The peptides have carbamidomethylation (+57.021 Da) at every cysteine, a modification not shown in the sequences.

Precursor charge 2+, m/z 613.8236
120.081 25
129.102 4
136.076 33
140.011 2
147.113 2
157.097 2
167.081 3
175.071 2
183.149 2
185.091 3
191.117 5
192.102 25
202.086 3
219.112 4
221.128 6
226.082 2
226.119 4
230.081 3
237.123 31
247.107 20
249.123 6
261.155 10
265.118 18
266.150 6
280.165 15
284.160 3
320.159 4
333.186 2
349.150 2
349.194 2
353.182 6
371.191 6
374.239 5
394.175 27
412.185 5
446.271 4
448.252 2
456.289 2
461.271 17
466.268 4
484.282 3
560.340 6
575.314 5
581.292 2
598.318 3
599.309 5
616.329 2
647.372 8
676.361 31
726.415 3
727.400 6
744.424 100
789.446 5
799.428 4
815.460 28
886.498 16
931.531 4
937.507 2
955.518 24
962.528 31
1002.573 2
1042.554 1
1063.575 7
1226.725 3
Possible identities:
1) YTFAPSVSLNK, very high
Elemental formula: C57H87N13O17
Monoisotopic mass: 1225.6343 Da
Share of listed intensity explained: 70%
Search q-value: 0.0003
Order not fixed by the main ion series: none
What each peak is:
120.081,imm. F
129.102,y(1)-H2O
136.076,imm. Y
147.113,y(1)
157.097,internal PS-CO
167.081,internal PS-H2O
185.091,internal PS
191.117,internal FA-CO
219.112,internal FA
221.128,internal TF-CO
237.123,a(2)
247.107,b(2)-H2O
249.123,internal TF
261.155,y(2)
265.118,b(2)
266.150,internal PSV-H2O
284.160,internal PSV
320.159,internal TFA
371.191,internal PSVS
374.239,y(3)
394.175,b(3)-H2O
412.185,b(3)
461.271,y(4)
560.340,y(5)
598.318,internal PSVSLN
647.372,y(6)
726.415,y(7)-H2O
727.400,y(7)-NH3
744.424,y(7)
815.460,y(8)
962.528,y(9)
1063.575,y(10)

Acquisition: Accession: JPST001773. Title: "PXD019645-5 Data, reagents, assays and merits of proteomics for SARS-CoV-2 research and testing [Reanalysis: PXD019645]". Protease used: trypsin. Measured on Orbitrap Fusion Lumos.